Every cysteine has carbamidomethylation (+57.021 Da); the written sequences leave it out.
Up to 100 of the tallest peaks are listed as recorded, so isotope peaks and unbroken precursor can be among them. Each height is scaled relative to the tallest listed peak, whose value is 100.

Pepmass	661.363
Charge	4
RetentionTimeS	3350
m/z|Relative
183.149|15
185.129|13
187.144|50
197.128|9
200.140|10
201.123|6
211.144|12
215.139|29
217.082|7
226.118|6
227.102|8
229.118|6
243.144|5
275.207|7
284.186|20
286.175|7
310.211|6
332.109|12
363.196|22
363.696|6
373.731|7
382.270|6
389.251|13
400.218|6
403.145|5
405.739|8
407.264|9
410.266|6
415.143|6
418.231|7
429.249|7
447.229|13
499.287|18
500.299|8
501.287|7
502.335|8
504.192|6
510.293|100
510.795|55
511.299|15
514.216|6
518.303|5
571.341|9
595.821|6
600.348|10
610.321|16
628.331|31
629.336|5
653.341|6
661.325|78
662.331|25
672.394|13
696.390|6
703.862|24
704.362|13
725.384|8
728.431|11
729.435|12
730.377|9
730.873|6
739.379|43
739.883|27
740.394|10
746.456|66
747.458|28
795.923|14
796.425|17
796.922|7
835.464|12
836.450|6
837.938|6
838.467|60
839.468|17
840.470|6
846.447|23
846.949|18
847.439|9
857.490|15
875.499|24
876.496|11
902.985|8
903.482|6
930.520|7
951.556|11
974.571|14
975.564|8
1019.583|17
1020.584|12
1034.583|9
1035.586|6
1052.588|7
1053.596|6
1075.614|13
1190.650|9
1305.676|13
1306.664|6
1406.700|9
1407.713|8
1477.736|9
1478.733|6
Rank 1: AKEAVEPLITLATDDTVEPFLNKK
Chance of being right: 99%
PTMs: none
Elemental formula: C119H196N28O39
Matched intensity: 64%
Residues whose order the peaks leave open: A1-K2, E3-A4, P19-F20
Assigned peaks: int PL-CO = 183.149, int LA = 185.129, int IT-CO = 187.144, int IT-H2O = 197.128, b2 = 200.140, int TV = 201.123, int PL = 211.144, int IT = 215.139, int TD = 217.082, int EP = 227.102, int VE = 229.118, int NK = 243.144, y2 = 275.207, int TLA = 286.175, int TDD = 332.109, b7++ = 363.196, b7++ iso1 = 363.696, y6++ = 373.731, y3 = 389.251, b4 = 400.218, int ATDD = 403.145, y7-H2O++ = 429.249, b5 = 499.287, y4 = 502.335, y10++ = 595.821, int PFLNK = 600.348, b6-H2O = 610.321, b6 = 628.331, b6 iso1 = 629.336, y11++ = 653.341, y12++ = 703.862, y12++ iso1 = 704.362, b7 = 725.384, y6-NH3 = 729.435, y13-H2O++ = 730.377, y13-H2O++ iso1 = 730.873, y13++ = 739.379, y13++ iso1 = 739.883, y6 = 746.456, y6 iso1 = 747.458, y14++ = 795.923, y14++ iso1 = 796.425, y14++ iso2 = 796.922, y15-NH3++ = 837.938, b8 = 838.467, b8 iso1 = 839.468, b8 iso2 = 840.470, y15++ = 846.447, y15++ iso1 = 846.949, y7-H2O = 857.490, y7 = 875.499, y7 iso1 = 876.496, y16++ = 902.985, y16++ iso1 = 903.482, b9 = 951.556, y8 = 974.571, b10-H2O = 1034.583, b10-H2O iso1 = 1035.586, b10 = 1052.588, b10 iso1 = 1053.596, y9 = 1075.614, y10 = 1190.650, y11 = 1305.676, y12 = 1406.700, y12 iso1 = 1407.713

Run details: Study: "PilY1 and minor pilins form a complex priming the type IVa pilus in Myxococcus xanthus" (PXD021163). The material is from Myxococcus xanthus DK 1622. The sample: strain: DK1622 derivative. The digesting enzyme was trypsin. Data acquired on Q Exactive.